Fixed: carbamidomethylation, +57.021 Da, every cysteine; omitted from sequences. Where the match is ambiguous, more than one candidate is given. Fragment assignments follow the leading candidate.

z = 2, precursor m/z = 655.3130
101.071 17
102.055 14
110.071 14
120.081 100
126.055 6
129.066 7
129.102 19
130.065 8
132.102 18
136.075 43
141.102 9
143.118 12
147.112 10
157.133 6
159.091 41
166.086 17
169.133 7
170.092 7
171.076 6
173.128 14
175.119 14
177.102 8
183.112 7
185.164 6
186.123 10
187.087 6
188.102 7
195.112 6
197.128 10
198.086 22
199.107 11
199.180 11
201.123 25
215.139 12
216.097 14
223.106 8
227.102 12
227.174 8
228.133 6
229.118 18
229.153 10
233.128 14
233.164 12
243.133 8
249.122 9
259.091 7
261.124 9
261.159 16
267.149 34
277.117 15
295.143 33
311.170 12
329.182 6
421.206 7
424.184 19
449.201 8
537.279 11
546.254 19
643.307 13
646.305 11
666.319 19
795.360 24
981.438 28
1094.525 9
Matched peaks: 101.07 -> a1, 102.06 -> imm. E, 120.08 -> imm. F, 159.09 -> imm. W, 175.12 -> y1, 188.10 -> a2, 198.09 -> b2-H2O, 216.10 -> b2, 311.17 -> b3-H2O, 329.18 -> b3, 537.28 -> y4, 646.31 -> parent-H2O 2+, 666.32 -> y5, 795.36 -> y6, 981.44 -> y7, 1094.53 -> y8
Potential peptides:
  QSIWEEFTNR: 99%
Formula: C58H84N16O19
Monoisotopic mass: 1308.6099 Da
Intensity explained: 37%
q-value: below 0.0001
Observed mass: 1308.611 Da

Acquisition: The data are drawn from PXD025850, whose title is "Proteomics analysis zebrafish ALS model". In terms of species, the sample is from Danio rerio. Sample details: material: whole larvae; time: 6 days post fertilization. The proteins underwent trypsin digestion. Acquisition was done on Q Exactive.